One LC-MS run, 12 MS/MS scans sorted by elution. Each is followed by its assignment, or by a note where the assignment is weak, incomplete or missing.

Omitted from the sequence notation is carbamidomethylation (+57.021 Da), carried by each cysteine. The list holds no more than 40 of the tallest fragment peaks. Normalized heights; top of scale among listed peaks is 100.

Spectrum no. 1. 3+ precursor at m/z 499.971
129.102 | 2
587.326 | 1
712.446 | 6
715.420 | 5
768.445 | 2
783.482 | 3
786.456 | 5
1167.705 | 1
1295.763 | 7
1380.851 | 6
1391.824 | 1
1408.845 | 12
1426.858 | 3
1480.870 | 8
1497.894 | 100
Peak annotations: 587.326 b6, 712.446 y6, 715.420 b7, 768.445 b8-18, 783.482 y7, 786.456 b8, 1167.705 b11, 1295.763 b12, 1380.851 a13, 1391.824 b13-17, 1408.845 b13, 1497.894 prec
What it could be:
1. RKSTGGKAPRKQLA (highly likely)
Mods: none
Molecular formula: C63H116N24O18
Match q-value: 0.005
Precursor neutral mass: 1496.891 Da

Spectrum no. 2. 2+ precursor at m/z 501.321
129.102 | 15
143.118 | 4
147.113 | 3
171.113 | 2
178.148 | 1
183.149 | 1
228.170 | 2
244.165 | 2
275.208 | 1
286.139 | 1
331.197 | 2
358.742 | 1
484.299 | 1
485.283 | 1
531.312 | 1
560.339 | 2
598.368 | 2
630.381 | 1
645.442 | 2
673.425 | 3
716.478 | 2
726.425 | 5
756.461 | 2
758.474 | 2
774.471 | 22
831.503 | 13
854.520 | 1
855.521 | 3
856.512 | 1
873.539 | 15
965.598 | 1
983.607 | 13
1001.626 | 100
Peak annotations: 129.102 y1-18, 147.113 y1, 228.170 b2, 244.165 y2, 331.197 y3, 560.339 y5, 673.425 y6, 756.461 y7-18, 758.474 b7, 774.471 y7, 855.521 b8, 856.512 y8-17, 873.539 y8
What it could be:
1. KVTLTKSPK (almost certain)
Mods: none
Molecular formula: C45H84N12O13
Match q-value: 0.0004
Protein's organism: Homo sapiens
Precursor neutral mass: 1000.627 Da
Probable second peptide in the scan: AVDATLRKK (2+), giving 171.113 b2, 275.208 y2, 286.139 b3, 645.442 y5, 716.478 y6, 831.503 y7

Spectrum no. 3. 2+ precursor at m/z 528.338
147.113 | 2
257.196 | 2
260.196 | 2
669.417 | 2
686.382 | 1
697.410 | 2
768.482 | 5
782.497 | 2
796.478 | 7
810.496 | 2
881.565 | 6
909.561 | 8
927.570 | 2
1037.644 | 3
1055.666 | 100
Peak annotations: 147.113 y1, 260.196 y2, 669.417 a6, 697.410 b6, 768.482 a7, 796.478 b7, 881.565 a8, 909.561 b8, 1055.666 prec
What it could be:
1. RQKQGVVLK (highly likely)
Mods: none
Molecular formula: C46H86N16O12
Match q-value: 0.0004
Protein's organism: Homo sapiens
Precursor neutral mass: 1054.661 Da

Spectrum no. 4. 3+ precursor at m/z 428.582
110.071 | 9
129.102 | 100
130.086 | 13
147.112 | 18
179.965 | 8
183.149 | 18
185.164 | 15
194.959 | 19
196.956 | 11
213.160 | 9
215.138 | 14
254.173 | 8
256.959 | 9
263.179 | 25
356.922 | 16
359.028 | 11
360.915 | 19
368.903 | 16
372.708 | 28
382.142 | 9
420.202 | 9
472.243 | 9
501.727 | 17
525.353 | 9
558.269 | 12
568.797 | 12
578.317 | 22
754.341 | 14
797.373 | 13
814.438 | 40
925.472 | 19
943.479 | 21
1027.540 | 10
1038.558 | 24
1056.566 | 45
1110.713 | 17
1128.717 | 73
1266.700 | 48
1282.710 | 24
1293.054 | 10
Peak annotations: 110.071 immonium H, 129.102 y1-18, 130.086 y1-17, 147.112 y1, 263.179 y4^2+, 472.243 y8^2+, 525.353 y4, 578.317 y10^2+, 814.438 y7, 925.472 y8-18, 943.479 y8, 1038.558 y9-18, 1056.566 y9
What it could be:
1. KVLESSDHKLK (almost certain)
Mods: none
Molecular formula: C56H98N16O18
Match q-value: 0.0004
Protein's organism: Homo sapiens
Precursor neutral mass: 1282.724 Da

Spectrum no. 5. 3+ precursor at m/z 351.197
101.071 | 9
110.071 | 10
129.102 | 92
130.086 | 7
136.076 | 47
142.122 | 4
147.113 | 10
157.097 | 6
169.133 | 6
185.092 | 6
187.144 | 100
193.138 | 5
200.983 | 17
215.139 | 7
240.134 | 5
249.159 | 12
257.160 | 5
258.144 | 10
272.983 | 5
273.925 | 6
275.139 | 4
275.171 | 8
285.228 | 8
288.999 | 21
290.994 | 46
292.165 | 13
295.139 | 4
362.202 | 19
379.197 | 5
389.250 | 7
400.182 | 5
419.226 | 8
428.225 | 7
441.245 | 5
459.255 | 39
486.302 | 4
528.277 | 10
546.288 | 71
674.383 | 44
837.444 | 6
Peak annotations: 101.071 immonium Q, 129.102 y1-18, 130.086 y1-17, 136.076 immonium Y, 147.113 y1, 157.097 int. SP-28, 185.092 int. SP, 187.144 a2, 215.139 b2, 257.160 y2-18, 258.144 y2-17, 275.171 y2, 292.165 int. YK, 362.202 y3, 379.197 int. YKS, 400.182 int. SPSQ, 419.226 y7^2+, 441.245 y4-18, 459.255 y4, 528.277 y5-18, 546.288 y5, 674.383 y6, 837.444 y7
What it could be:
1. TLYKSPSQK (almost certain)
Mods: none
Molecular formula: C47H78N12O15
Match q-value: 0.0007
Protein's organism: Homo sapiens
Precursor neutral mass: 1050.569 Da

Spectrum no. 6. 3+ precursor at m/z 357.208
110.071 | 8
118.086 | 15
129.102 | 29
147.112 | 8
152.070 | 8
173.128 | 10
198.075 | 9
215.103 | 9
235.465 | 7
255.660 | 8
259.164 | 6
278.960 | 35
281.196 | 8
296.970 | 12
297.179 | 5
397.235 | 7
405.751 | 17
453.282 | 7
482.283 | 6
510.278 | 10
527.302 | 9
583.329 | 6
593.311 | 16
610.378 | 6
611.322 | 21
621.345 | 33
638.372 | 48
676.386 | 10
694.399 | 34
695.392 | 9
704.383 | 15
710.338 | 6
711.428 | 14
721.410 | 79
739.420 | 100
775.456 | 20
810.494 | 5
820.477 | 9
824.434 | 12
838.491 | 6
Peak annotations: 118.086 y1, 215.103 y2-17, 255.660 b5^2+, 510.278 int. PRAGQ, 610.378 a6, 611.322 int. PRAGQT, 621.345 b6-17, 638.372 b6, 711.428 a7, 721.410 b7-18, 739.420 b7, 810.494 a8, 820.477 b8-18, 838.491 b8
What it could be:
1. KPRAGQTVNV (almost certain)
Mods: none
Molecular formula: C45H80N16O14
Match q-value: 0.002
Protein's organism: Homo sapiens
Precursor neutral mass: 1068.602 Da

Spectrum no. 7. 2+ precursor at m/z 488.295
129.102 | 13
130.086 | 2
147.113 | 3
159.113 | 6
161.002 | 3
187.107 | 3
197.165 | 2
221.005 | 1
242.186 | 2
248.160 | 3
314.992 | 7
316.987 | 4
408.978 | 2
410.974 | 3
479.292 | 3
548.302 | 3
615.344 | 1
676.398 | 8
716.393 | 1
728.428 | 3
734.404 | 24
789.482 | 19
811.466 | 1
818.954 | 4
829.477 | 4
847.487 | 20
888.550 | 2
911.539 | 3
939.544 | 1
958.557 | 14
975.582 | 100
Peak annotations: 129.102 y1-18, 130.086 y1-17, 147.113 y1, 159.113 a2, 187.107 b2, 248.160 y2, 479.292 prec-18^2+, 548.302 y5, 676.398 y6, 728.428 b7, 789.482 y7, 811.466 b8-18, 829.477 b8, 888.550 y8, 975.582 prec
What it could be:
1. SVIKNVSTK (almost certain)
Mods: none
Molecular formula: C42H78N12O14
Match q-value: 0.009
Protein's organism: Homo sapiens
Precursor neutral mass: 974.575 Da

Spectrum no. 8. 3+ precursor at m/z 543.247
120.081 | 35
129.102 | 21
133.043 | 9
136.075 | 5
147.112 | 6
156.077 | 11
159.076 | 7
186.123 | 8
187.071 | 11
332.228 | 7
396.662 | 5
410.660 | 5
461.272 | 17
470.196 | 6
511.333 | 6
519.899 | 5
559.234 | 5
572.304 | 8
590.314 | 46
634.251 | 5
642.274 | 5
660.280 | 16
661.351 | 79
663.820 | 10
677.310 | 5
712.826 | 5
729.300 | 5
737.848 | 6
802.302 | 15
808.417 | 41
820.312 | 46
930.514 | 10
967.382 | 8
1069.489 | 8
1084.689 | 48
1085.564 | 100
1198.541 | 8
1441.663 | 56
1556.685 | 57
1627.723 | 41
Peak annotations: 120.081 immonium F, 129.102 y1-18, 133.043 immonium C(cam), 147.112 y1, 159.076 a2, 186.123 int. GK, 187.071 b2, 332.228 y3, 410.660 b7^2+, 461.272 y4, 559.234 b5, 572.304 y5-18, 590.314 y5, 642.274 b6-18, 660.280 b6, 661.351 y6, 663.820 y11^2+, 712.826 y12-17^2+, 802.302 b7-18, 808.417 y7, 820.312 b7, 967.382 b8, 1069.489 y9, 1198.541 y10, 1441.663 y12, 1556.685 y13, 1627.723 prec
What it could be:
1. ADDKETCFAEEGKK (almost certain)
Mods: only the fixed ones
Molecular formula: C67H106N18O27S
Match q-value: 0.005
Protein's organism: Homo sapiens
Precursor neutral mass: 1626.719 Da

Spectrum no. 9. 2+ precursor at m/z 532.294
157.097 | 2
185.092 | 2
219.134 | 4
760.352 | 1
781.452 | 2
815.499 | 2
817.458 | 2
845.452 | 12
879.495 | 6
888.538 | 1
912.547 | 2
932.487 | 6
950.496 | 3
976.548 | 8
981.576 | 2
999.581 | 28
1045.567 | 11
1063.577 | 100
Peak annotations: 157.097 a2, 185.092 b2, 219.134 y2, 781.452 b8-64, 815.499 y8-64, 817.458 a8, 845.452 b8, 879.495 y8, 912.547 y9-64, 932.487 b9, 976.548 y9, 1063.577 prec
What it could be:
1. SPSM[Oxidation]KKAVSL (highly likely)
Mods: oxidation on M4
Molecular formula: C45H82N12O15S
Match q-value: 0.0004
Protein's organism: Homo sapiens
Precursor neutral mass: 1062.573 Da

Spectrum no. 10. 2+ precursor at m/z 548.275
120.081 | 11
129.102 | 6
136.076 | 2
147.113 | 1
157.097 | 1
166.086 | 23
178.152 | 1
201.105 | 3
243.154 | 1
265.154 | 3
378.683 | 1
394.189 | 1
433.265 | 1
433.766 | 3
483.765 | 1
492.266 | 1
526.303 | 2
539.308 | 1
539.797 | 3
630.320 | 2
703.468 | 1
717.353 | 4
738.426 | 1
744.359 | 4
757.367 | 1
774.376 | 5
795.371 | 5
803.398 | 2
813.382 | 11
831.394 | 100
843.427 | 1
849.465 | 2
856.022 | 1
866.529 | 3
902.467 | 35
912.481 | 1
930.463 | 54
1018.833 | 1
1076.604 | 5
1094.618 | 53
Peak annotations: no ion series assigned
What it could be: unidentified
Precursor neutral mass: 1094.535 Da

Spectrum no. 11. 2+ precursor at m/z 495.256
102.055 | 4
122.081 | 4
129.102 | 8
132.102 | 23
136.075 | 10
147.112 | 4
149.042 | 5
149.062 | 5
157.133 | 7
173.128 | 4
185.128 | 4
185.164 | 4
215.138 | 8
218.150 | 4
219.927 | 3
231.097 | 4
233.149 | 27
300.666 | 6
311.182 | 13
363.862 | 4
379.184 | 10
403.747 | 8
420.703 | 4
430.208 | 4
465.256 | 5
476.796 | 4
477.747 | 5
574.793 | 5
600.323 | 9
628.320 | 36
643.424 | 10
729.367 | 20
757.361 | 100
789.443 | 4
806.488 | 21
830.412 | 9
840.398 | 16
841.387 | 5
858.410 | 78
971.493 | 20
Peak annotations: 102.055 immonium E, 132.102 y1, 136.075 immonium Y, 215.138 y2-18, 231.097 int. ET, 233.149 y2, 311.182 b3, 379.184 b7^2+, 420.703 b8-18^2+, 465.256 b5, 600.323 a6, 628.320 b6, 729.367 a7, 757.361 b7, 830.412 a8, 840.398 b8-18, 841.387 b8-17, 858.410 b8
What it could be:
1. GPRPGYETL (highly likely)
Mods: none
Molecular formula: C44H68N12O14
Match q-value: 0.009
Protein's organism: Homo sapiens
Precursor neutral mass: 988.497 Da

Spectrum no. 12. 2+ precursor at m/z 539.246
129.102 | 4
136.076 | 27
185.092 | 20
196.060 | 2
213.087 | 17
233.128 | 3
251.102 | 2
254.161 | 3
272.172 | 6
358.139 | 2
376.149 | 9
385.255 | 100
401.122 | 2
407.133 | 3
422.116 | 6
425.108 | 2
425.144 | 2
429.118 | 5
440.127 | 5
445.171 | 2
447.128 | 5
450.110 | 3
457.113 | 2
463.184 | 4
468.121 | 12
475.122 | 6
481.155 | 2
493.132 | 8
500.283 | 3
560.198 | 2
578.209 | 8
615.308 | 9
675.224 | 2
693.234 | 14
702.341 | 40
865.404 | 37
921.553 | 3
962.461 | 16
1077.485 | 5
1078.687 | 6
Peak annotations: 136.076 immonium Y, 185.092 a2, 213.087 b2, 251.102 int. YS, 254.161 int. PR, 358.139 b3-18, 376.149 b3, 385.255 y3, 445.171 b4-18, 463.184 b4, 481.155 int. YSDD, 500.283 y4, 560.198 b5-18, 578.209 b5, 615.308 y5, 675.224 b6-18, 693.234 b6, 702.341 y6, 865.404 y7, 962.461 y8, 1077.485 prec
What it could be:
1. DPYSDDPRL (almost certain)
Mods: none
Molecular formula: C46H68N12O18
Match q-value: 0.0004
Precursor neutral mass: 1076.477 Da

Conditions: The sample originates from Homo sapiens. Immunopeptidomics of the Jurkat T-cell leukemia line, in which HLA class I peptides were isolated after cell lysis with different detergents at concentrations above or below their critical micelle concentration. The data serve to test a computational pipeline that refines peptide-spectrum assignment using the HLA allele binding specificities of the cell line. Detergent lysis, W6/32 anti-HLA class I immunoprecipitation, acid elution, reversed-phase prefractionation pooled into two fractions (odd/even), nano-UPLC-MS/MS on Orbitrap Fusion Lumos, unspecific cleavage, label-free. Experimental condition: strain: Jurkat; material: cells; health: T-cell acute lymphoblastic leukemia; treatment: lysis with sodium deoxycholate; dose: 0.25% (w/v); extract: HLA class I immunoprecipitation (W6/32); fraction: pooled even fractions. Protease: none. Instrument: Orbitrap Fusion Lumos.